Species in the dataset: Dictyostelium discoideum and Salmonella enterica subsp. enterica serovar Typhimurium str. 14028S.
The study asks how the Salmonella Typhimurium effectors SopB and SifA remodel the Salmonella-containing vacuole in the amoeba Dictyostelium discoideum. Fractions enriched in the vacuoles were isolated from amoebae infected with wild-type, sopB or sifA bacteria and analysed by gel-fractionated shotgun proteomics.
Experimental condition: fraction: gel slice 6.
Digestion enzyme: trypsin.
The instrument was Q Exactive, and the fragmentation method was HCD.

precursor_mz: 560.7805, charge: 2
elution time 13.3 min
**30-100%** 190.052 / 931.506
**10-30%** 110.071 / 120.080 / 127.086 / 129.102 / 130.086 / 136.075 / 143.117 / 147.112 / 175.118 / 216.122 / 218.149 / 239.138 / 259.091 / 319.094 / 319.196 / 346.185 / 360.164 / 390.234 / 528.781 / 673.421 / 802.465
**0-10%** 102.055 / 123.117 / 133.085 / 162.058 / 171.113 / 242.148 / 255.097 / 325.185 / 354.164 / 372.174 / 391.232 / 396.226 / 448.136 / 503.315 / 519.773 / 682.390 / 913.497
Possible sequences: {"[Acetyl]-M[Oxidation]EELGLATAK": "secure"}
Modifications: acetylation on the N-terminus and oxidation on M1; Molecular formula: C47H81N11O18S; Theoretical neutral mass: 1119.5482 Da; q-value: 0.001; Protein: 26S proteasome regulatory subunit 6B homolog (psmC4, P34123); Precursor neutral mass: 1119.546 Da; Order not fixed by the main ion series: L4-G5
Annotation:
Imm-E	102.055
y1-H2O	129.102
y1-NH3	130.086
internal LG-CO	143.117
y1	147.112
a1	162.058
internal LG	171.113
b1	190.052
y2	218.149
internal GLA	242.148
b2-CH4SO	255.097
internal EE	259.091
b2	319.094
y3	319.196
internal EEL-H2O	354.164
internal EEL	372.174
y4	390.234
b3	448.136
y5	503.315
precursor-CH4SO²⁺	528.781
y7	673.421
y8	802.465
y9-H2O	913.497
y9	931.506